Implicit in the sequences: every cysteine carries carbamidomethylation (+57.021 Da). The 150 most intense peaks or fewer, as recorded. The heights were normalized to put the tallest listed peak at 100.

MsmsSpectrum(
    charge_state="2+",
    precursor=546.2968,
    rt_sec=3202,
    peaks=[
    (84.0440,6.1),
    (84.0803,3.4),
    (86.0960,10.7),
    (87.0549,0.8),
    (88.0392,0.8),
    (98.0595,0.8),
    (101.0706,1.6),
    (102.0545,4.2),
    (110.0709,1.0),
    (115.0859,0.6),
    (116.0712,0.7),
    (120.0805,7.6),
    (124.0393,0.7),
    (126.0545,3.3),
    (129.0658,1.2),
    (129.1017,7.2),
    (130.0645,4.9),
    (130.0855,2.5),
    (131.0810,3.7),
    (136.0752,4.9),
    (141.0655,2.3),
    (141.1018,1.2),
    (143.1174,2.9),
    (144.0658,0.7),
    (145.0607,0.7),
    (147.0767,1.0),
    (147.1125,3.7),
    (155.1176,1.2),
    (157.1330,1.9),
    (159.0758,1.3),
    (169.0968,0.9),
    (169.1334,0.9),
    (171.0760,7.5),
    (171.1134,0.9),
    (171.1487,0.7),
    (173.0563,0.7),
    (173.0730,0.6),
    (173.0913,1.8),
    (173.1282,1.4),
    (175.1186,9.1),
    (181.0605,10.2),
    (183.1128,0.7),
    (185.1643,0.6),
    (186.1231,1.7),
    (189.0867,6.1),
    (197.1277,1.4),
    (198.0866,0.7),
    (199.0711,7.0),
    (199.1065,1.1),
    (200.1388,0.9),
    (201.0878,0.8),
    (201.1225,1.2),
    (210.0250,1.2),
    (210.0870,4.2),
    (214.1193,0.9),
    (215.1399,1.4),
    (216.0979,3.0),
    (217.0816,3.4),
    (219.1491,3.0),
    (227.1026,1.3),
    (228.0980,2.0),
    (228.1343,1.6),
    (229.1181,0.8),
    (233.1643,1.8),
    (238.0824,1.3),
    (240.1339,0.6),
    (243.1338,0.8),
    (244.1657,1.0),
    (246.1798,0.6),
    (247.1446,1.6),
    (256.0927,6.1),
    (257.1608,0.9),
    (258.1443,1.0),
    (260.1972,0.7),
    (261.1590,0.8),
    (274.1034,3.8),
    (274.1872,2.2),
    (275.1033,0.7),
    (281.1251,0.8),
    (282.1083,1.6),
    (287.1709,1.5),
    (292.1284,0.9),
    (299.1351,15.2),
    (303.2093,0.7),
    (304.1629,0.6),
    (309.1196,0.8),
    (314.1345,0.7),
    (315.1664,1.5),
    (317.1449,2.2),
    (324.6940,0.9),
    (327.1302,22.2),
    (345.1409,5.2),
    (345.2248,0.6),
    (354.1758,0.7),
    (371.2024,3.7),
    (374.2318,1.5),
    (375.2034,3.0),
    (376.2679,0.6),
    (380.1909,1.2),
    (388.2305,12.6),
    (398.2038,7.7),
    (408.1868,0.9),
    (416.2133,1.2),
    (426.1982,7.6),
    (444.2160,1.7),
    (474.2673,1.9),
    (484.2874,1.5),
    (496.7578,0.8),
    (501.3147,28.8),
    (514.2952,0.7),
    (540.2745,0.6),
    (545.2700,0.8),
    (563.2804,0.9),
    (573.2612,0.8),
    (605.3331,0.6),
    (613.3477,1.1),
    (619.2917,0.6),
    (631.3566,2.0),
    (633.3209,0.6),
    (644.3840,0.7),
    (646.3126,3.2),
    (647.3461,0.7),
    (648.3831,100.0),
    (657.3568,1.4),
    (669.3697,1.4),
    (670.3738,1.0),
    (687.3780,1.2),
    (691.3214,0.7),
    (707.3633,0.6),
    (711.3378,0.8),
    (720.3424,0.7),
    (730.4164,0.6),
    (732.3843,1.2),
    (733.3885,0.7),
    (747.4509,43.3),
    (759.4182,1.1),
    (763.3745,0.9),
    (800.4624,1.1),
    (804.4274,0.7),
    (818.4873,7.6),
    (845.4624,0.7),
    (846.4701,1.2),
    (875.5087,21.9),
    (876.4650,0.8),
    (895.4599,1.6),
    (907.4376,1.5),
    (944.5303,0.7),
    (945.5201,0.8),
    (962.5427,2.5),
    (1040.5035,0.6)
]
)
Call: ESGAVFINVR
Confidence: 99%
PTMs: none
Calculated mass: 1090.5771 Da
Precursor error: +1.8 ppm
Share of listed intensity explained: 68%
Backbone bonds with an ion: 9 of 9
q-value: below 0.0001
Organism: Pisum sativum
Neutral mass: 1090.579 Da
Order not shown by the fragments: none
Peak labels:
84.0440,immonium E-H2O
86.0960,immonium L/I
87.0549,immonium N
101.0706,internal-GA-CO
102.0545,a1
120.0805,immonium F
129.0658,internal-GA
143.1174,internal-AV-CO
145.0607,internal-SG
171.1134,internal-AV
175.1186,y1
186.1231,internal-NV-CO
189.0867,a2
198.0866,internal-SGA-H2O
199.0711,b2-H2O
200.1388,internal-IN-CO
214.1193,internal-NV
216.0979,internal-SGA
217.0816,b2
219.1491,internal-VF-CO
228.1343,internal-IN
233.1643,internal-FI-CO
247.1446,internal-VF
256.0927,b3-H2O
257.1608,y2-NH3
261.1590,internal-FI
274.1034,b3
274.1872,y2
315.1664,internal-SGAV
317.1449,a4
324.6940,y5 2+
327.1302,b4-H2O
345.1409,b4
371.2024,y3-NH3
374.2318,y6 2+
375.2034,internal-FIN
388.2305,y3
426.1982,b5-H2O
484.2874,y4-NH3
501.3147,y4
573.2612,b6-H2O
631.3566,y5-NH3
648.3831,y5
747.4509,y6
818.4873,y7
875.5087,y8
944.5303,y9-H2O
945.5201,y9-NH3
962.5427,y9

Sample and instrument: The material is from Lathyrus oleraceus. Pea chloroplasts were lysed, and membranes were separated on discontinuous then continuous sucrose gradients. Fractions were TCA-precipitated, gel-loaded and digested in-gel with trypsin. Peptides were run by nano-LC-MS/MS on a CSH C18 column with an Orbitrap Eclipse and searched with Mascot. Conditions of this sample: material: chloroplast membrane fraction; extract: sucrose gradient membrane fraction, in-gel tryptic digest. Digestion of the proteins employed trypsin. Instrument: Orbitrap Eclipse.